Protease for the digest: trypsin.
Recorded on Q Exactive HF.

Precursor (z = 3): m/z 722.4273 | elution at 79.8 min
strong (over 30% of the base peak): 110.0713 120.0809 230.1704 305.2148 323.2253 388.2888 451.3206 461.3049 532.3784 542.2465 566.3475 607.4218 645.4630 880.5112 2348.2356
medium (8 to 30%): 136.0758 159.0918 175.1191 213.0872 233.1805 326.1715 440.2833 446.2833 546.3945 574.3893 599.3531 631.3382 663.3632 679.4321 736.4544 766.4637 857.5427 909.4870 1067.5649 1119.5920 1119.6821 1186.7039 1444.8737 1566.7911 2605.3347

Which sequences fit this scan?
VK[TMTpro]IPDLTDVNSIDK[TMTpro]
Assignment confidence: 99%
Could also be: nothing close

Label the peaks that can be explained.
566.35 -> y2, 451.32 -> y1, 645.46 -> b3, 532.38 -> b2, 305.21 -> tag ion, 880.51 -> y5, 542.25 -> int PDLTD, 679.43 -> y3, 766.46 -> y4, 326.17 -> int IPD, 1186.70 -> b8, 857.54 -> b5